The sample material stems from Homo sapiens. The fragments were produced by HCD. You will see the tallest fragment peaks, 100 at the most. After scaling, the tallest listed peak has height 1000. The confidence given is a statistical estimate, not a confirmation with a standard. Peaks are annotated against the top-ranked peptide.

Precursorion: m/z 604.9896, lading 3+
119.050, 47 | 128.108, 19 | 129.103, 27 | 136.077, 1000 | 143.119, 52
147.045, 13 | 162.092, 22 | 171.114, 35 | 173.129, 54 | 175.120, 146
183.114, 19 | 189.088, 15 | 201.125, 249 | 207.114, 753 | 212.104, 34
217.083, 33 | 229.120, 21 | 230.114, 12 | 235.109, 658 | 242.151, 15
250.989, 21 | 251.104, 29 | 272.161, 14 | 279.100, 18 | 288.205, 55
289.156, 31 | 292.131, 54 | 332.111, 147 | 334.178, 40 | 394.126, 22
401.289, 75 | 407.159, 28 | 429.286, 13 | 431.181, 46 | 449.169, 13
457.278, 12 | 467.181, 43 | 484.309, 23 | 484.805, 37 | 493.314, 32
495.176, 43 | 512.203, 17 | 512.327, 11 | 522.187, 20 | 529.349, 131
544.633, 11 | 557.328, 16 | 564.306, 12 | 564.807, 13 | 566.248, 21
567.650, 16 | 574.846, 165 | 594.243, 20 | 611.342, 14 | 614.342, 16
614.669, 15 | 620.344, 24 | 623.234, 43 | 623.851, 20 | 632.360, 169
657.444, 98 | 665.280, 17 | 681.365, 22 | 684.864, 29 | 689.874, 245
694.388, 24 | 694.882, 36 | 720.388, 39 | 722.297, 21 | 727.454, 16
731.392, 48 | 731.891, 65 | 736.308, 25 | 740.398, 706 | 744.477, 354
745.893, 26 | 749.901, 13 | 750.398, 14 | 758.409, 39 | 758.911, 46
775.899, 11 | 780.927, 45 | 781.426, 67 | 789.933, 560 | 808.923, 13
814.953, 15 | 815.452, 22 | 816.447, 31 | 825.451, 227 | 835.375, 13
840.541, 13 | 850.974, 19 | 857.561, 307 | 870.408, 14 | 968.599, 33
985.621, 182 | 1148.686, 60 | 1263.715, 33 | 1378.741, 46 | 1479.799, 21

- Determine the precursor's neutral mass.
  From (m/z − 1.00728) × 3 we get 1811.947 Da.

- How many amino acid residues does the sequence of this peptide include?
  16 residues long.

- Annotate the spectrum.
  529.349: y5, 657.444: y6, 744.477: y7, 857.561: y8, 429.286: y8^2+, 985.621: y9, 493.314: y9^2+, 1148.686: y10, 574.846: y10^2+, 1263.715: y11, 632.360: y11^2+, 1378.741: y12, 689.874: y12^2+, 1479.799: y13, 740.398: y13^2+, 789.933: y14^2+, 825.451: y15^2+, 235.109: b2, 334.178: b3, 665.280: b6, 171.114: y2-H2O, 727.454: y7-NH3, 840.541: y8-NH3, 968.599: y9-NH3, 484.309: y9-H2O^2+, 484.805: y9-NH3^2+, 623.851: y11-NH3^2+, 681.365: y12-NH3^2+, 731.392: y13-H2O^2+, 731.891: y13-NH3^2+, 780.927: y14-H2O^2+, 781.426: y14-NH3^2+, 816.447: y15-H2O^2+, 207.114: a2, 173.129: int VT-CO, 183.114: int VT-H2O, 189.088: int TD-CO, 201.125: int VT, 217.083: int TD, 242.151: int QL, 251.104: int DY-CO, 279.100: int DY, 292.131: int YQ, 332.111: int TDD, 407.159: int DYQ, 431.181: int VTDD, 495.176: int TDDY, 522.187: int DDYQ, 136.077: imm Y

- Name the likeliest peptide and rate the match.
  YAVTDDYQLSKQVLGL
Confidence: 90%

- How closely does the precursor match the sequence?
  m/z (calc) = 604.9841; error = +9.1 ppm.

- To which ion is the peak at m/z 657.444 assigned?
  It is y6 at m/z 657.444: the last 6 residues (KQVLGL), charge 1+.

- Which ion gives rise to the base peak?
  Identity of m/z 136.077: imm Y - the immonium ion of tyrosine.